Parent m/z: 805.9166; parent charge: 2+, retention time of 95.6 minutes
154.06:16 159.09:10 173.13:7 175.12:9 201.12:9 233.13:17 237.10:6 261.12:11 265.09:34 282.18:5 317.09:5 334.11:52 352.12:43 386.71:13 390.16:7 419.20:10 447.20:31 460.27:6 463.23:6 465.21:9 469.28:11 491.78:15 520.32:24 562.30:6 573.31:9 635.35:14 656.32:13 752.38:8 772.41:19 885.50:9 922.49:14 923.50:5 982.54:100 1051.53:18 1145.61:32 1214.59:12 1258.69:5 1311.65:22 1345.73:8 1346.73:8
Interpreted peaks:
* 460.27 = y4
* 752.38 = y6
* 922.49 = y8
* 1051.53 = y9
* 1214.59 = y10
* 1311.65 = y11
* 656.32 = y11^2
* 201.12 = b2
* 282.18 = b3-H2O
* 173.13 = a2
Peptide matches: {"LSVPYEGLYEALEK": "99%"}
Modifications: none | Formula: C75H115N15O24 | Monoisotopic mass: 1609.8239 Da | Intensity explained: 18% | Bond coverage: 7 of 13 | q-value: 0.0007 | Protein's organism: Rattus norvegicus | Order not shown by the fragments: L1-S2, G7-L8, Y9-E10, A11-K14

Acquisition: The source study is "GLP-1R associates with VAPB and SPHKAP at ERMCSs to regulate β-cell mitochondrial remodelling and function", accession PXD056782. Organism(s): Rattus norvegicus. Digestion: trypsin. The fragmentation method was HCD, and the measurements were made on Q Exactive.